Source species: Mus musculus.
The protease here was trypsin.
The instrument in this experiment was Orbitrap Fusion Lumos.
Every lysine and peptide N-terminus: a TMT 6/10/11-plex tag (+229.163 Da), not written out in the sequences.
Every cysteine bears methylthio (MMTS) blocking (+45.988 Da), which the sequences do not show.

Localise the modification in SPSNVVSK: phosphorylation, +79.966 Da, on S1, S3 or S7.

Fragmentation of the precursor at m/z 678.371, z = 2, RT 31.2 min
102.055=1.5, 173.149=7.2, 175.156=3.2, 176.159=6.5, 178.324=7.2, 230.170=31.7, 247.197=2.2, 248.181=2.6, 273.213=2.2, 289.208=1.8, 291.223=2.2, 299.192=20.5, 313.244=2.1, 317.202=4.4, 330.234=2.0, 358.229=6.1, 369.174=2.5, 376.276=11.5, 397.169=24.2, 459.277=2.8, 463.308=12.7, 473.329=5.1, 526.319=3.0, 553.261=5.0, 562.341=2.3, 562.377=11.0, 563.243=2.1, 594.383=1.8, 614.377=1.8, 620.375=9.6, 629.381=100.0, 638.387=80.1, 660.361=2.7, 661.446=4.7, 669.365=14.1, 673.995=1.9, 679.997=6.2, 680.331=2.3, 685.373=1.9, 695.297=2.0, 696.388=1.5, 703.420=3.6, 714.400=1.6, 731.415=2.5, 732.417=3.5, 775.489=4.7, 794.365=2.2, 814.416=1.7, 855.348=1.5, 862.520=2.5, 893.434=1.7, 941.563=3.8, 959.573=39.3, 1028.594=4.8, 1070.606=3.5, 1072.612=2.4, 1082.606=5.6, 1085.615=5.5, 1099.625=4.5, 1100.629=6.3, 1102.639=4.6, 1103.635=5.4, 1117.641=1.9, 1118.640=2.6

Looking at b1 at 397.169, y6 at 862.520 and y7 at 959.573, the match is with S1, not with S3. b1 at 397.169, y2 at 463.308 and y7 at 959.573 will fit S1 but will not fit S7. The modification sits at S1, so the peptide is S(+79.97)PSNVVSK.

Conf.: secure
Fragment ions: 376.276 (y1), 463.308 (y2), 562.377 (y3), 661.446 (y4), 775.489 (y5), 862.520 (y6), 959.573 (y7), 397.169 (b1), 695.297 (b4), 794.365 (b5), 893.434 (b6), 941.563 (y7-18), 563.243 (b3-18), 696.388 (b5-98), 369.174 (a1), 553.261 (a3), 629.381 (prec-98^2), 669.365 (prec-18^2), 230.170 (cleaved tag)